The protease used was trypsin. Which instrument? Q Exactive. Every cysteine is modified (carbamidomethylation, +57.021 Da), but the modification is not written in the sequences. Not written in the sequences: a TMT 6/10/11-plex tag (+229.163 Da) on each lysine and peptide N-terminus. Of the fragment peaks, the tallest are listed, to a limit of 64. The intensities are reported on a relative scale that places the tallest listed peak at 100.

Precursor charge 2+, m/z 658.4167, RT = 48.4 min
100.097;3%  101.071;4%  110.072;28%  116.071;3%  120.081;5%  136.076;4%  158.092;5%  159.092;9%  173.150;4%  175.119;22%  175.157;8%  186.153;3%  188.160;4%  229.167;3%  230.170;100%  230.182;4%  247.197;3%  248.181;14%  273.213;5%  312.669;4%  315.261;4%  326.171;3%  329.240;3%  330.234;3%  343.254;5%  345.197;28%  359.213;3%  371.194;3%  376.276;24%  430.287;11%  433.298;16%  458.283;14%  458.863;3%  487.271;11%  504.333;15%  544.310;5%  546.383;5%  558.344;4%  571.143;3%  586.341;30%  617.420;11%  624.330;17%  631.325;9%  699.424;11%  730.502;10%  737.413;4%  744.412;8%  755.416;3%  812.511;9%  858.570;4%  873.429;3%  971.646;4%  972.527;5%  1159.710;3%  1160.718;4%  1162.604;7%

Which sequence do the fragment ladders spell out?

The precursor is at m/z 658.4167, its charge is 2+, and its neutral mass is 1314.819 Da.

y series, C-terminal residue first, counted from water plus a proton (19.018):
y1 376.276: +357.258 = K(+229.16)
y2 433.298: +57.022 = G
y3 504.333: +71.035 = A
y4 617.420: +113.087 = L/I
y5 730.502: +113.082 = L/I
y6 858.570: +128.068 = Q
y7 971.646: +113.076 = L/I
Remaining mass between the last y ion and MH+: 344.18 = D with the terminal +229.16

b series, read from the N-terminus, starting from a proton (1.007):
b1 345.197: +344.190 = D with the terminal +229.16
b2 458.283: +113.086 = L/I
b3 586.341: +128.058 = Q
b4 699.424: +113.083 = L/I
b5 812.511: +113.087 = L/I
Final b -> MH+ less water: 485.30 = a gap (could be K(+229.16) + Q, in either order)

The match is the peptide DLQLLAGK. Its calculated mass is 1314.828 Da. These steps cannot tell L from I.

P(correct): 99%
Assignments: 101.071: Imm-Q, 230.170: whole tag, 345.197: b1, 376.276: y1, 430.287: a2, 433.298: y2, 458.283: b2, 504.333: y3, 558.344: a3, 586.341: b3, 617.420: y4, 699.424: b4, 730.502: y5, 812.511: b5, 858.570: y6, 971.646: y7